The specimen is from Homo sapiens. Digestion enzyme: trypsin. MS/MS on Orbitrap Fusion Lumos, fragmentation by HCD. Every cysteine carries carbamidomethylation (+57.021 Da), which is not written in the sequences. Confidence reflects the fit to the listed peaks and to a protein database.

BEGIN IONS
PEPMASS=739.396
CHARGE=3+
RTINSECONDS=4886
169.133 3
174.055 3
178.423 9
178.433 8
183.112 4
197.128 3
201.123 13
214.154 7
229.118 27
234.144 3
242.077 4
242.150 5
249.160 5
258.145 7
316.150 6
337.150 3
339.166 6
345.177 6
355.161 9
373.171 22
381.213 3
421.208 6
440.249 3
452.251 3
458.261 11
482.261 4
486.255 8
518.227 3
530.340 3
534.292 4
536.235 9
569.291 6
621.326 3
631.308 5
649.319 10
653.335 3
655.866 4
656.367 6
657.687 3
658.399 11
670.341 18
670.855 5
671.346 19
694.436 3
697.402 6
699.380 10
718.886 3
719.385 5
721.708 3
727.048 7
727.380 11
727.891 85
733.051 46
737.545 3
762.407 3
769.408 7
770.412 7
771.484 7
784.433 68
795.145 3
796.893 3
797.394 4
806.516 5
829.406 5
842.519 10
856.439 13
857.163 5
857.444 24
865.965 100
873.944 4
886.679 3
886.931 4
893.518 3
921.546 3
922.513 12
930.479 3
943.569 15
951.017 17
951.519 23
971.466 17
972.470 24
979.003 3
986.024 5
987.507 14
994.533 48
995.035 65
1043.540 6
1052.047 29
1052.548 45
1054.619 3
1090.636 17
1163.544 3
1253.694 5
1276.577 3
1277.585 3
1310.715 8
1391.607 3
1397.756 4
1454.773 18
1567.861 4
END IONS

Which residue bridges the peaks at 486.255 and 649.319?
The peaks are 163.064 apart, matching tyrosine (Y) with residue mass 163.063.

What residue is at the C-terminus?
That is lysine (K).

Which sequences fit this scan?
1. IDSGLYLGSGYFTAIQNLRK 99%

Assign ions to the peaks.
a2 201.12; int(IQ-CO) 214.15; b2 229.12; int(IQ) 242.15; int(SGL) 258.15; b3 316.15; a4 345.18; b4-H2O 355.16; b4 373.17; int(SGLY) 421.21; a5 458.26; b5 486.26; y4 530.34; a6 621.33; b6-H2O 631.31; b6 649.32; y11++ 655.87; y11++ iso1 656.37; y5 658.40; y12++ 699.38; y13-H2O++ 718.89; y13-NH3++ 719.39; y13++ 727.89; b7 762.41; y6 771.48; y14++ 784.43; y7 842.52; y15-NH3++ 857.44; y15++ 865.97; y16++ 922.51; y8 943.57; y17++ 951.02; y17++ iso1 951.52; y18-NH3++ 986.02; y18++ 994.53; y18++ iso1 995.04; y19-NH3++ 1043.54; y19++ 1052.05; y19++ iso1 1052.55; y9 1090.64; y10 1253.69; y11 1310.72; y12 1397.76; y13 1454.77; y14 1567.86

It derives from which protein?
Lactotransferrin (LTF, P02788), residues 333 to 352.

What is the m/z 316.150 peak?
The peak at m/z 316.150 is assigned to b3, which represents the first 3 residues (IDS), charge 1+.